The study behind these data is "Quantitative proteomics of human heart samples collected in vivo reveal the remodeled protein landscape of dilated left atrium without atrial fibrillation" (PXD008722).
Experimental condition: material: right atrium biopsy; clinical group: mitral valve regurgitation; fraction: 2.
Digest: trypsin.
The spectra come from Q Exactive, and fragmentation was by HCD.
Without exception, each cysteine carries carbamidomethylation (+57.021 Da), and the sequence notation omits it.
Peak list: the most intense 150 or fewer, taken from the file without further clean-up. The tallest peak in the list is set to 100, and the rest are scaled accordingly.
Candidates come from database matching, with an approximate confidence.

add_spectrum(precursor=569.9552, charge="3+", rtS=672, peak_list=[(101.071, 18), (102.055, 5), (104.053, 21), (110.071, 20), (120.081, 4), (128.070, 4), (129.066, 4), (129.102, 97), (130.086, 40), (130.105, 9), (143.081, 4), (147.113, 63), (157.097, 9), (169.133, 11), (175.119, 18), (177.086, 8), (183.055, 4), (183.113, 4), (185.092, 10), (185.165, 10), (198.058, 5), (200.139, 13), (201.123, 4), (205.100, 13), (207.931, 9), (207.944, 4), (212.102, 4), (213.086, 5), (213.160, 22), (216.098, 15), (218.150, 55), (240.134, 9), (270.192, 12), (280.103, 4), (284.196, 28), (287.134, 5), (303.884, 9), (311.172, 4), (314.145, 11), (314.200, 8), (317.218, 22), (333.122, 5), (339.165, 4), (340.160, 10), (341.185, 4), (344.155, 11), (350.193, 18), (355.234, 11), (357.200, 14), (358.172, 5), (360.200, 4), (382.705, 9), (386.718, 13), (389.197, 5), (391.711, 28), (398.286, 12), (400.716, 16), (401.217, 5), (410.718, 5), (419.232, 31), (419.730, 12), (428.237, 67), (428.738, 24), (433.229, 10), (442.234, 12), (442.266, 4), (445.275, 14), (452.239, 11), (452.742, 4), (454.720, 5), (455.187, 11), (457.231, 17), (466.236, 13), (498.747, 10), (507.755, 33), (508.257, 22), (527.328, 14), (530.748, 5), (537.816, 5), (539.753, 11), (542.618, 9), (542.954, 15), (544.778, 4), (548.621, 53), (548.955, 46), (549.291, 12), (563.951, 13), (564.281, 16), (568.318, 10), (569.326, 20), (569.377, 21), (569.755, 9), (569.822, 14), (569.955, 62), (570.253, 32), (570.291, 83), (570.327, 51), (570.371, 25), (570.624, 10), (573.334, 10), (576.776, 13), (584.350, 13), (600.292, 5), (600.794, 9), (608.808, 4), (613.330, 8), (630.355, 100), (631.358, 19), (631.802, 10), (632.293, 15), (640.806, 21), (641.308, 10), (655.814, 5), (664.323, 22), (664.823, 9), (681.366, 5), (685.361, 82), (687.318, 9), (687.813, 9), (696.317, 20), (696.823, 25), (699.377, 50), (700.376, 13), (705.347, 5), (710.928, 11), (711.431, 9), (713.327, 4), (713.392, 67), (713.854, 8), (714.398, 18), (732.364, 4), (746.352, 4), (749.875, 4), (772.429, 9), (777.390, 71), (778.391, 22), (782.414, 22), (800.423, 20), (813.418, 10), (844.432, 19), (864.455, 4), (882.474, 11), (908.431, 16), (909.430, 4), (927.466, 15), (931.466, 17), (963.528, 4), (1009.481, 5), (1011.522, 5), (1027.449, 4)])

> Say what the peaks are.
imm. Q	101.07
imm. E	102.06
imm. M	104.05
y1-H2O	129.10
y1-NH3	130.09
y1-H2O 13C	130.11
y1	147.11
y2-H2O	200.14
y2-NH3	201.12
y2	218.15
b2	270.19
internal GQQ	314.15
y3	317.22
internal M[Oxidation]GQ	333.12
b6-H2O++	341.19
b6++	350.19
y7-CH4SO++	357.20
y7++	389.20
b7-H2O++	391.71
b3	398.29
b7++	400.72
b7++ 13C	401.22
y4	445.28
y8++	454.72
b8-H2O++	457.23
b8++	466.24
b4	527.33
b9-H2O++	530.75
b9++	539.75
parent-CH4SO+++	548.62
parent-CH4SO+++ 13C	548.96
parent-CH4SO+++ 13C2	549.29
parent-H2O+++	563.95
parent-NH3+++	564.28
parent+++	569.96
parent+++ 13C	570.29
parent+++ 13C2	570.62
y5	573.33
b5	584.35
y6-NH3	613.33
y6	630.36
y6 13C	631.36
b11++	632.29
b6-H2O	681.37
b12-H2O++	687.32
b12-NH3++	687.81
b12++	696.32
b12++ 13C	696.82
b6	699.38
b6 13C	700.38
y7-CH4SO	713.39
y7-CH4SO 13C	714.40
a7	772.43
y7	777.39
y7 13C	778.39
b7-H2O	782.41
b7	800.42
y8-CH4SO	844.43
y8	908.43
y8 13C	909.43
b8	931.47
y9	1009.48

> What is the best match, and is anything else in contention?
RLKEGDTMM[Oxidation]GQQVAK
Estimated confidence: near certain

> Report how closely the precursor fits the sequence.
Calculated m/z 569.9554 implies an error of -0.4 ppm.

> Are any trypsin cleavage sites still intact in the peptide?
2 (after R1 and K3).

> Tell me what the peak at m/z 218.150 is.
The signal at m/z 218.150 is annotated y2: the last 2 residues (AK), charge 1+.

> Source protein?
Prostaglandin reductase 1 (PTGR1, Q14914), residues 56 to 70.